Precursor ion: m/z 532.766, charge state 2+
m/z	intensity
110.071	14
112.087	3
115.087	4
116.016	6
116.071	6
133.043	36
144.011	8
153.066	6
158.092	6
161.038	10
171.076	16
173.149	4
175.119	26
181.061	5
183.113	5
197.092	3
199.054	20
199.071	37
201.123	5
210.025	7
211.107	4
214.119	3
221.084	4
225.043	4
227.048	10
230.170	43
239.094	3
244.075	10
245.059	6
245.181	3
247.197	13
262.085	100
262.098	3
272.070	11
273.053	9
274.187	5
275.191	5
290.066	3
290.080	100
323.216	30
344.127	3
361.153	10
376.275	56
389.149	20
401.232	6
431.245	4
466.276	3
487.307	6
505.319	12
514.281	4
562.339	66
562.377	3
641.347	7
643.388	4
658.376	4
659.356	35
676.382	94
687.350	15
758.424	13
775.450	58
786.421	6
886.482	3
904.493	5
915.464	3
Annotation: 376.275 [y1 +K[+229.1629]] | 562.339 [y3 +DA] | 676.382 [y4 +N] | 389.149 [b3 +[+42.0106]-MNT] | 658.376 [y4-H2O] | 659.356 [y4-NH3] | 361.153 [a3] | 230.170 [cleaved tag]
Proposed sequence: [+42.0106]-MNTNDAK[+229.1629]
ID confidence: 80%
Close rivals: other (confidence 20%)
Neutral mass: 1063.517 Da

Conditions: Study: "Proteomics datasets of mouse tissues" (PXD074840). The sample was obtained from Mus musculus. Sample conditions: strain: C57BL/6N; sex: male and female mixed in TMT set. Enzyme: trypsin. The spectra come from Orbitrap Exploris 240, and fragmentation was by HCD.